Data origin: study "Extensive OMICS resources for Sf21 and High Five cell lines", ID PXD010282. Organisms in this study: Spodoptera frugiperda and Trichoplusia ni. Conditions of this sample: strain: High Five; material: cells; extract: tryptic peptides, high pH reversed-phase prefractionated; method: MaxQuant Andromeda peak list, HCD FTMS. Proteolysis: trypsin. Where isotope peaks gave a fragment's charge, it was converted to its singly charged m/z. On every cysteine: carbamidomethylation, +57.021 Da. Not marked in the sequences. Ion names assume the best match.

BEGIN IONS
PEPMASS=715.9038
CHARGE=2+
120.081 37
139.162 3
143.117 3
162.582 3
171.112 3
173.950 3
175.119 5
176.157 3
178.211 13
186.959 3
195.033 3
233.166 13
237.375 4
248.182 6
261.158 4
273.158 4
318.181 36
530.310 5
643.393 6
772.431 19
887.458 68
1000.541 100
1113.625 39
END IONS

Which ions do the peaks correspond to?
y1 +R 175.12
y4 +QNL 530.31
y5 +L 643.39
y6 +E 772.43
y7 +D 887.46
y8 +I 1000.54
y9 +I 1113.63
b2 +GL 171.11
b3 +F 318.18
a2 143.12
internal-LF-CO 233.17
internal-LF 261.16
imm. F 120.08

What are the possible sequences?
GLFIIDELQNLR (0.99)

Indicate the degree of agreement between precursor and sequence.
Error +0.1 ppm vs. calculated m/z 715.9037.

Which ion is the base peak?
mz=1000.541; ion=y8; description=the last 8 residues (IDELQNLR), charge 1+